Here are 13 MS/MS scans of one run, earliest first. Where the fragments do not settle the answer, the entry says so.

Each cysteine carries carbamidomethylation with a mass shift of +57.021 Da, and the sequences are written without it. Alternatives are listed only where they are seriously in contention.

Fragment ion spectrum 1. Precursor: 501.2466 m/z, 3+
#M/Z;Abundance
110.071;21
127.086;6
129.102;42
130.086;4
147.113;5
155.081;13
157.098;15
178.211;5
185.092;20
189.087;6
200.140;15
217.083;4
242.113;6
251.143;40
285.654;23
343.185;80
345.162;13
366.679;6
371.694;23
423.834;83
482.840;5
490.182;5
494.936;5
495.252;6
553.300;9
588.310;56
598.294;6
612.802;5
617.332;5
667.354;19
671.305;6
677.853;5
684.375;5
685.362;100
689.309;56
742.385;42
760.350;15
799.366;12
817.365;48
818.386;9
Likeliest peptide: AKASSEDAGPSPQTR - 90%
Precursor mass error: +0.7 ppm
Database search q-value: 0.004
Neutral mass: 1500.718 Da
Stretches of unproven order: A1-K2, A3-D7, P12-R15
Ion assignments: 251.143 -> y4 2+ | 588.310 -> y5 | 685.362 -> y6 | 343.185 -> y6 2+ | 742.385 -> y7 | 371.694 -> y7 2+ | 200.140 -> b2 | 689.309 -> b7 | 345.162 -> b7 2+ | 760.350 -> b8 | 817.365 -> b9 | 285.654 -> y5-H2O 2+ | 667.354 -> y6-H2O | 127.086 -> b3-H2O 2+ | 671.305 -> b7-H2O | 799.366 -> b9-H2O | 155.081 -> GP internal | 157.098 -> PS-CO internal | 185.092 -> PS internal | 189.087 -> SE-CO internal | 217.083 -> SE internal | 242.113 -> GPS internal

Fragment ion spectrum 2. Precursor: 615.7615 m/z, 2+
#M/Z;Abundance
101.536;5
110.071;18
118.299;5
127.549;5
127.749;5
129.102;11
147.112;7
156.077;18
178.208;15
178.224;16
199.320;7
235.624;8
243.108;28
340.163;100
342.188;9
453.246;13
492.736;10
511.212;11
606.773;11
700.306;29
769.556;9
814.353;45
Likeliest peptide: SSNQNSCLPSH - 99%
Precursor mass error: -0.9 ppm
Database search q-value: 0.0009
Neutral mass: 1229.508 Da
Stretches of unproven order: S1-Q4, S6-C7
Ion assignments: 156.077 -> y1 | 243.108 -> y2 | 340.163 -> y3 | 453.246 -> y4 | 700.306 -> y6 | 814.353 -> y7 | 110.071 -> H immonium

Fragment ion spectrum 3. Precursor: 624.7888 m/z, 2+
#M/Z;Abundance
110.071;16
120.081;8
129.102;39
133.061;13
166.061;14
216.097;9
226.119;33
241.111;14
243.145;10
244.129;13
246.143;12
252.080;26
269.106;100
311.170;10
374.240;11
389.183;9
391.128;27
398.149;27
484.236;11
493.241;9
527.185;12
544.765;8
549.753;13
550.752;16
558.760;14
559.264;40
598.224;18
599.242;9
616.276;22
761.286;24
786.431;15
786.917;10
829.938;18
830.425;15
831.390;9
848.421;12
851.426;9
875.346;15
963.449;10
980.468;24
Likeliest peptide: MHEEAYNKLN - 99%
Precursor mass error: +2.1 ppm
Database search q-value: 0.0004
Neutral mass: 1247.563 Da
Stretches of unproven order: none
Ion assignments: 133.061 -> y1 | 246.143 -> y2 | 374.240 -> y3 | 851.426 -> y7 | 980.468 -> y8 | 559.264 -> y9 2+ | 269.106 -> b2 | 398.149 -> b3 | 527.185 -> b4 | 598.224 -> b5 | 761.286 -> b6 | 558.760 -> b9 2+ | 963.449 -> y8-NH3 | 550.752 -> y9-NH3 2+ | 549.753 -> b9-H2O 2+ | 241.111 -> a2 | 616.276 -> parent-NH3 2+ | 243.145 -> NK internal | 110.071 -> H immonium

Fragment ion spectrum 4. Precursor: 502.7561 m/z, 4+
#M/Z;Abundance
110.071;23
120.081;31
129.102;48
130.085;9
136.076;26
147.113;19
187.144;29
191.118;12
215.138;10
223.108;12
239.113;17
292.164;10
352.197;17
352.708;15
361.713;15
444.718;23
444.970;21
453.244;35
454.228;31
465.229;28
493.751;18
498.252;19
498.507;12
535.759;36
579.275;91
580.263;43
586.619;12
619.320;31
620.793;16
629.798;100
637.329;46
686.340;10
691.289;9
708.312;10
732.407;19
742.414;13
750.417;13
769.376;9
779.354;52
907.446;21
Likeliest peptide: TIHTPSLTSYKAQN[+0.9840]GSSSK - 98%
Precursor mass error: +2.2 ppm
Neutral mass: 2006.995 Da
Stretches of unproven order: T1-I2, P5-S6, G15-S18
Ion assignments: 147.113 -> y1 | 465.229 -> y5 | 580.263 -> y6 | 708.312 -> y7 | 779.354 -> y8 | 907.446 -> y9 | 454.228 -> y9 2+ | 535.759 -> y10 2+ | 579.275 -> y11 2+ | 629.798 -> y12 2+ | 686.340 -> y13 2+ | 215.138 -> b2 | 352.197 -> b3 | 453.244 -> b4 | 637.329 -> b6 | 750.417 -> b7 | 129.102 -> y1-H2O | 130.085 -> y1-NH3 | 691.289 -> y7-NH3 | 620.793 -> y12-H2O 2+ | 769.376 -> y15-H2O 2+ | 619.320 -> b6-H2O | 732.407 -> b7-H2O | 187.144 -> a2 | 498.252 -> parent-H2O 4+ | 239.113 -> HT internal | 292.164 -> YK internal | 110.071 -> H immonium | 136.076 -> Y immonium | 498.507 -> parent-H2O 4+ isotope

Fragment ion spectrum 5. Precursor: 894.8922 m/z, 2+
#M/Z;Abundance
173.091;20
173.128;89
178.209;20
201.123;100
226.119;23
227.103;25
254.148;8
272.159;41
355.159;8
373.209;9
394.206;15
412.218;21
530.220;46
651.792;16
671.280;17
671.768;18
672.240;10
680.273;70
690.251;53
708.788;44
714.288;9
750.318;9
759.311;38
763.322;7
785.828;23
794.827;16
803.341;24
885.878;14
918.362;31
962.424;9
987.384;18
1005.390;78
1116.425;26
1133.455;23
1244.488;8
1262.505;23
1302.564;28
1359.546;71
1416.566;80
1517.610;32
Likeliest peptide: SLATGPEQSDICHTGSE - 99%
Precursor mass error: +3.7 ppm
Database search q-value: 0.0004
Neutral mass: 1787.770 Da
Stretches of unproven order: S1-L2, H13-E17
Ion assignments: 530.220 -> y5 | 690.251 -> y6 | 803.341 -> y7 | 918.362 -> y8 | 1005.390 -> y9 | 1133.455 -> y10 | 1262.505 -> y11 | 1359.546 -> y12 | 680.273 -> y12 2+ | 1416.566 -> y13 | 708.788 -> y13 2+ | 1517.610 -> y14 | 759.311 -> y14 2+ | 794.827 -> y15 2+ | 201.123 -> b2 | 272.159 -> b3 | 373.209 -> b4 | 672.240 -> y6-H2O | 987.384 -> y9-H2O | 1116.425 -> y10-NH3 | 1244.488 -> y11-H2O | 671.280 -> y12-H2O 2+ | 671.768 -> y12-NH3 2+ | 750.318 -> y14-H2O 2+ | 785.828 -> y15-H2O 2+ | 254.148 -> b3-H2O | 412.218 -> b5-H2O | 173.128 -> a2 | 885.878 -> parent-H2O 2+ | 173.091 -> AT internal | 227.103 -> PE internal | 355.159 -> PEQ internal

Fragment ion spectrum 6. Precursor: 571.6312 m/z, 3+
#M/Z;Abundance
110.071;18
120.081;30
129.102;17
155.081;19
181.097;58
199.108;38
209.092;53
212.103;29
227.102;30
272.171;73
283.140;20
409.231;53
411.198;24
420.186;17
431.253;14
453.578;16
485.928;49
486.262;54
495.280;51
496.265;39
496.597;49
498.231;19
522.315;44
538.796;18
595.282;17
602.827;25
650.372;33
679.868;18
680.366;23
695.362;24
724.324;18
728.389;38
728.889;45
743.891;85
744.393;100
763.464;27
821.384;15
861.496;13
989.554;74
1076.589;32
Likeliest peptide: EPPGGAGASPELQLHPR - 99%
Precursor mass error: +4.4 ppm
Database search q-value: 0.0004
Neutral mass: 1711.872 Da
Stretches of unproven order: E1-P2, G4-A6, G7-A8, P16-R17
Ion assignments: 272.171 -> y2 | 409.231 -> y3 | 522.315 -> y4 | 650.372 -> y5 | 763.464 -> y6 | 989.554 -> y8 | 495.280 -> y8 2+ | 1076.589 -> y9 | 538.796 -> y9 2+ | 602.827 -> y11 2+ | 695.362 -> y14 2+ | 743.891 -> y15 2+ | 496.265 -> y15 3+ | 227.102 -> b2 | 724.324 -> b9 | 821.384 -> b10 | 209.092 -> b2-H2O | 420.186 -> b5-H2O | 199.108 -> a2 | 155.081 -> PG internal | 212.103 -> PGG internal | 283.140 -> PGGA internal | 411.198 -> PGGAGA internal | 110.071 -> H immonium | 496.597 -> y15 3+ isotope | 744.393 -> y15 2+ isotope

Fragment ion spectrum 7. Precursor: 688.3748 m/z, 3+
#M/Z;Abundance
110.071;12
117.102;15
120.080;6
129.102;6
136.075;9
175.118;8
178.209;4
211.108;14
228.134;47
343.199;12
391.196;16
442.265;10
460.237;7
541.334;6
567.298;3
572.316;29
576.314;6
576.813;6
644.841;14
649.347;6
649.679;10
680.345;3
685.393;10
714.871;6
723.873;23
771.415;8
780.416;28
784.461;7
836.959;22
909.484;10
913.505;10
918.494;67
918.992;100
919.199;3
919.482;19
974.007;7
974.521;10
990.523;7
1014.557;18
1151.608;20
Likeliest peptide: VQYLISAHHTEVLPTAQR - 99%
Precursor mass error: +3.2 ppm
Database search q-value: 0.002
Neutral mass: 2062.103 Da
Stretches of unproven order: V1-Q2, P14-Q17
Ion assignments: 175.118 -> y1 | 572.316 -> y5 | 685.393 -> y6 | 343.199 -> y6 2+ | 784.461 -> y7 | 913.505 -> y8 | 1014.557 -> y9 | 1151.608 -> y10 | 576.314 -> y10 2+ | 644.841 -> y11 2+ | 680.345 -> y12 2+ | 723.873 -> y13 2+ | 780.416 -> y14 2+ | 836.959 -> y15 2+ | 918.494 -> y16 2+ | 228.134 -> b2 | 391.196 -> b3 | 714.871 -> y13-H2O 2+ | 771.415 -> y14-H2O 2+ | 909.484 -> y16-H2O 2+ | 974.007 -> y17-NH3 2+ | 211.108 -> b2-NH3 | 567.298 -> b10-NH3 2+ | 110.071 -> H immonium | 136.075 -> Y immonium | 576.813 -> y10 2+ isotope | 918.992 -> y16 2+ isotope | 919.482 -> y16 2+ 2nd isotope | 974.521 -> y17-NH3 2+ isotope

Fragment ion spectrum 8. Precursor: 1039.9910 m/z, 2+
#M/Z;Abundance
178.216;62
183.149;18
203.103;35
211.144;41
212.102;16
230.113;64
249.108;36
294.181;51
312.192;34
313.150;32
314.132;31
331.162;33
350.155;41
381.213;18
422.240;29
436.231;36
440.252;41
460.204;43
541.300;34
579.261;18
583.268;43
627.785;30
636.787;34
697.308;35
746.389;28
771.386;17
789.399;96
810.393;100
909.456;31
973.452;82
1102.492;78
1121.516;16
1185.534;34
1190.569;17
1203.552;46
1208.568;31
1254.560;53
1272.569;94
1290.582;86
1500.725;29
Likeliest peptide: ANLHM[+15.9949]NLYETSPLTQTTE - 99%
Precursor mass error: +2.3 ppm
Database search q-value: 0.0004
Neutral mass: 2077.967 Da
Stretches of unproven order: A1-H4, P12-L13, T14-Q15, T17-E18
Ion assignments: 249.108 -> y2 | 350.155 -> y3 | 579.261 -> y5 | 789.399 -> y7 | 436.231 -> b4 | 583.268 -> b5 | 697.308 -> b6 | 810.393 -> b7 | 973.452 -> b8 | 1102.492 -> b9 | 1203.552 -> b10 | 1290.582 -> b11 | 1500.725 -> b13 | 460.204 -> y4-H2O | 771.386 -> y7-H2O | 746.389 -> b7-CH4SO | 909.456 -> b8-CH4SO | 1185.534 -> b10-H2O | 1272.569 -> b11-H2O | 636.787 -> b11-H2O 2+ | 183.149 -> PL-CO internal | 203.103 -> TT internal | 211.144 -> PL internal | 212.102 -> TQ-H2O internal | 230.113 -> TQ internal | 294.181 -> PLT-H2O internal | 312.192 -> PLT internal | 313.150 -> TQT-H2O internal | 331.162 -> TQT internal | 440.252 -> PLTQ internal | 541.300 -> PLTQT internal

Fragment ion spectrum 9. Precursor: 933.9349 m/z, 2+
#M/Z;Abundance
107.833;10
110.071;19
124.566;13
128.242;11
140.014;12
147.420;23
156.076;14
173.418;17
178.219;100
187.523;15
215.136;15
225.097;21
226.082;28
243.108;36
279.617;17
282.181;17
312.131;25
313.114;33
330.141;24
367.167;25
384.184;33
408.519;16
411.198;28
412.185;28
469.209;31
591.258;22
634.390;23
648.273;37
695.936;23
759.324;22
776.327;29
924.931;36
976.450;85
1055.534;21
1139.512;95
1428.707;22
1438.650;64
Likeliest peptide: QNSVGEIYSLQGHGFGSS - 90%
Precursor mass error: +0.5 ppm
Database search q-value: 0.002
Neutral mass: 1865.855 Da
Stretches of unproven order: Q1-N2, G5-I7, S9-L10, H13-S18
Ion assignments: 591.258 -> y6 | 648.273 -> y7 | 776.327 -> y8 | 976.450 -> y10 | 1139.512 -> y11 | 1438.650 -> y14 | 243.108 -> b2 | 330.141 -> b3 | 225.097 -> b2-H2O | 226.082 -> b2-NH3 | 312.131 -> b3-H2O | 313.114 -> b3-NH3 | 411.198 -> b4-H2O | 412.185 -> b4-NH3 | 469.209 -> b5-NH3 | 924.931 -> parent-H2O 2+ | 110.071 -> H immonium

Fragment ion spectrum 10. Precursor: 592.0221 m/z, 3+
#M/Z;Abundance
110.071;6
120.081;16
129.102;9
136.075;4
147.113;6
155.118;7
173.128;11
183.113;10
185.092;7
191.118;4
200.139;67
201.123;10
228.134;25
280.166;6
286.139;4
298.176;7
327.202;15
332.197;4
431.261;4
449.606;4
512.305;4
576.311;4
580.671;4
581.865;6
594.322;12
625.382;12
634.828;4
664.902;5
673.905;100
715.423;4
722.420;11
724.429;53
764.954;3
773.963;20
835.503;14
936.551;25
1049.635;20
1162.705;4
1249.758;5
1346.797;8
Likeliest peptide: VTINPSIITLKYGNLK - 99%
Precursor mass error: +2.5 ppm
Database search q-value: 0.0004
Neutral mass: 1773.044 Da
Stretches of unproven order: V1-T2, I3-N4, G13-L15
Ion assignments: 147.113 -> y1 | 431.261 -> y4 | 594.322 -> y5 | 722.420 -> y6 | 835.503 -> y7 | 936.551 -> y8 | 1049.635 -> y9 | 581.865 -> y10 2+ | 1249.758 -> y11 | 625.382 -> y11 2+ | 1346.797 -> y12 | 673.905 -> y12 2+ | 201.123 -> b2 | 129.102 -> y1-H2O | 664.902 -> y12-H2O 2+ | 183.113 -> b2-H2O | 173.128 -> a2 | 185.092 -> PS internal | 200.139 -> IN-CO internal | 228.134 -> IN internal | 280.166 -> PSI-H2O internal | 298.176 -> PSI internal | 512.305 -> PSIIT internal | 136.075 -> Y immonium

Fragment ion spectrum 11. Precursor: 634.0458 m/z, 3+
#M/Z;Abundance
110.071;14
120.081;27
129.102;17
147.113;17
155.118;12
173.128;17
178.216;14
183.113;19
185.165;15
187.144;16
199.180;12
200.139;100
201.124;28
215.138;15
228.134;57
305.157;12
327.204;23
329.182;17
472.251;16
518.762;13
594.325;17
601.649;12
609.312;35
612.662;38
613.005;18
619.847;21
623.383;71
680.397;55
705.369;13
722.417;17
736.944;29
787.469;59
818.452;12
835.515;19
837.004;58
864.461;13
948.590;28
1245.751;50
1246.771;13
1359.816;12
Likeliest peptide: GASPIGPTLLAGLVVYATAK isolated at M+1 - 40%; or another sequence or form - 60%
Neutral mass: 1899.116 Da (M+1 peak)
Ion assignments: 147.113 -> y1 | 129.102 -> y1-H2O | 200.139 -> y2-H2O | 201.124 -> y2-NH3

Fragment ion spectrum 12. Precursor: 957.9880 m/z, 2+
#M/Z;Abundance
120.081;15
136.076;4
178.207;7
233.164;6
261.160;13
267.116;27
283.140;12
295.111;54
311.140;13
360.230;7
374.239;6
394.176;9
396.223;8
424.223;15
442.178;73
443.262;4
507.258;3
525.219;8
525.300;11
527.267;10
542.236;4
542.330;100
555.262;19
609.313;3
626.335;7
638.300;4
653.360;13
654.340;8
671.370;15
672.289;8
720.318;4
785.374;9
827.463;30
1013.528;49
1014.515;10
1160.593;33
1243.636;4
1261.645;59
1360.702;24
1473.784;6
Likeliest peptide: MYFLVTFGEGVEPANLK - 99%
Precursor mass error: +0.9 ppm
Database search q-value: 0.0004
Neutral mass: 1913.961 Da
Stretches of unproven order: M1-Y2, G8-E9, G10-V11, P13-A14, N15-K17
Ion assignments: 374.239 -> y3 | 542.330 -> y5 | 671.370 -> y6 | 827.463 -> y8 | 1013.528 -> y10 | 1160.593 -> y11 | 1261.645 -> y12 | 1360.702 -> y13 | 1473.784 -> y14 | 295.111 -> b2 | 442.178 -> b3 | 555.262 -> b4 | 654.340 -> b5 | 525.300 -> y5-NH3 | 653.360 -> y6-H2O | 1243.636 -> y12-H2O | 267.116 -> a2 | 527.267 -> a4 | 626.335 -> a5 | 233.164 -> FL-CO internal | 261.160 -> FL internal | 283.140 -> PAN internal | 311.140 -> YF internal | 360.230 -> FLV internal | 396.223 -> PANL internal | 424.223 -> YFL internal | 120.081 -> F immonium | 136.076 -> Y immonium | 1014.515 -> y10 isotope

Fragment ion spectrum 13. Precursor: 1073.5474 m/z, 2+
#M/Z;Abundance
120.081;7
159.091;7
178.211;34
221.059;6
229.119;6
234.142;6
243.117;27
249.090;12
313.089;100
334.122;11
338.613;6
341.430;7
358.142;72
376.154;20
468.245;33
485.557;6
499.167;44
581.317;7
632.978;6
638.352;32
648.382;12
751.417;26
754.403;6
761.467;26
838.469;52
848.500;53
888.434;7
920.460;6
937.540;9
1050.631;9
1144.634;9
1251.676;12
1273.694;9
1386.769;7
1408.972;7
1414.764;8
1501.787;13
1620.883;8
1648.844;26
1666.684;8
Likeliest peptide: EVM[+15.9949]LENYSNLVSLGISFSK - 90%
Precursor mass error: +6.5 ppm
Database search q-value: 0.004
Neutral mass: 2145.080 Da
Stretches of unproven order: E1-V2, L4-N6, S8-N9, S12-L13, G14-I15, S16-F17, S18-K19
Ion assignments: 234.142 -> y2 | 468.245 -> y4 | 638.352 -> y6 | 838.469 -> y8 | 937.540 -> y9 | 1050.631 -> y10 | 1251.676 -> y12 | 1414.764 -> y13 | 229.119 -> b2 | 376.154 -> b3 | 358.142 -> b3-H2O | 120.081 -> F immonium

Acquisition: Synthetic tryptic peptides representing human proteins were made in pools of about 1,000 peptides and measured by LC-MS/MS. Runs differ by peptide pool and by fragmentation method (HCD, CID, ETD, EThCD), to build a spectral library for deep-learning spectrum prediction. Experimental condition: run type: standard; material: synthetic tryptic peptide pool. The spectra come from Orbitrap Fusion ETD, and fragmentation was by HCD. Origin: chemical peptide synthesis.